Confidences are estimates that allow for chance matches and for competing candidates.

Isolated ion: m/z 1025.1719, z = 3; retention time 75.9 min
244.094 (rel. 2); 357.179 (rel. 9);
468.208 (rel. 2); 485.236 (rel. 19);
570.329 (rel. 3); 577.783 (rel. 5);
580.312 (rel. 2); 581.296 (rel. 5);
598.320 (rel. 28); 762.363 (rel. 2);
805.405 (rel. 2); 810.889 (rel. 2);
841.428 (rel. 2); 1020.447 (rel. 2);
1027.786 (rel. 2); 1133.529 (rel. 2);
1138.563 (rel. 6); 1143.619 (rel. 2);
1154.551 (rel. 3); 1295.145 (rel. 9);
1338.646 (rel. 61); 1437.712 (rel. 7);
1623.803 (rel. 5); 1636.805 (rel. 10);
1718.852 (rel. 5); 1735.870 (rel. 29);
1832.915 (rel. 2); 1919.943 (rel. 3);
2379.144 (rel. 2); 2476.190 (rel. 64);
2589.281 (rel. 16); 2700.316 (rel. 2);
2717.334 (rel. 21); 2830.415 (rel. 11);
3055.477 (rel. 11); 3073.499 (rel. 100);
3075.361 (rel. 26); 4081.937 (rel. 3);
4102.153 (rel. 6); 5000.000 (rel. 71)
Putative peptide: NEIQIPLNGDHYELVPSPTDSTTYEIK [probable]
Elemental formula: C136H209N33O48
Monoisotopic mass: 3072.4928 Da
Bond coverage: 12 of 26
Order taken from the database: N1-E2, N8-E13, P18-D20, S21-K27
Peaks accounted for:
mz,ion
244.094,b2
357.179,b3
468.208,b4-NH3
485.236,b4
570.329,a5
577.783,y10 2+
580.312,b5-H2O
581.296,b5-NH3
598.320,b5
762.363,b13 2+
841.428,y7
1133.529,y20 2+
1154.551,y10
1295.145,y23 2+
1338.646,y12
1437.712,y13
1636.805,b14
1718.852,b15-NH3
1735.870,b15
1832.915,b16
1919.943,b17
2379.144,y21
2476.190,y22
2589.281,y23
2700.316,y24-NH3
2717.334,y24
2830.415,y25
3073.499,parent

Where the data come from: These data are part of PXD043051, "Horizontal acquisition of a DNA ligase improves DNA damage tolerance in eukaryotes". The sample material stems from Adineta vaga. Enzyme: trypsin. Spectra from timsTOF Pro.